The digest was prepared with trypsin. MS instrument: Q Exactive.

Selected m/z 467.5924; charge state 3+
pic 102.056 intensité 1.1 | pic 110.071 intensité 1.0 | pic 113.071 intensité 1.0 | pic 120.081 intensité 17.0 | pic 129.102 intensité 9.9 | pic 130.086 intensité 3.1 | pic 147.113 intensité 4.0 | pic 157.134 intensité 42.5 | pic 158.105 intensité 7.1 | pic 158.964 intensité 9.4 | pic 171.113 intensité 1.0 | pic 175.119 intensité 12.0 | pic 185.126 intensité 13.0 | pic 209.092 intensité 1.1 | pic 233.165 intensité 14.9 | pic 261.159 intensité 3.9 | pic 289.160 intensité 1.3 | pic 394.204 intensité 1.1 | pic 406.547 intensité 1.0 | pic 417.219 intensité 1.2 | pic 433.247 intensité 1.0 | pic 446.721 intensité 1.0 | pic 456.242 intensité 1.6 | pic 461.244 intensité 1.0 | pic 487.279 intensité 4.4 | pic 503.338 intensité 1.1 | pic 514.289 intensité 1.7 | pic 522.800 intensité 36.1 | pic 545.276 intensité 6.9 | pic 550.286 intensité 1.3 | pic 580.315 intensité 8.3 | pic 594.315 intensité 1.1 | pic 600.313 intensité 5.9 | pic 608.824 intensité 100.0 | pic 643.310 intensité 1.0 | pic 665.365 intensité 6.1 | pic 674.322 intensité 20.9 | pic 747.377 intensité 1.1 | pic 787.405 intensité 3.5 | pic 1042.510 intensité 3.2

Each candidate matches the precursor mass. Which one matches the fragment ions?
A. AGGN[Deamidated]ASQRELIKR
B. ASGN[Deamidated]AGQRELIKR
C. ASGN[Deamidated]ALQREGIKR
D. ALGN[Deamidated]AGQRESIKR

Result: D, ALGN[Deamidated]AGQRESIKR. Totals of matched b and y ions: 2 for A, 2 for B, 3 for C and 8 for D.

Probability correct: 99%
Peak assignments: 175.119 -> y(1); 503.338 -> y(4); 487.279 -> y(8)++; 522.800 -> y(9)++; 580.315 -> y(10)++; 608.824 -> y(11)++; 665.365 -> y(12)++; 185.126 -> b(2); 514.289 -> y(9)-NH3++; 600.313 -> y(11)-NH3++; 157.134 -> a(2); 171.113 -> int(LG); 102.056 -> imm. E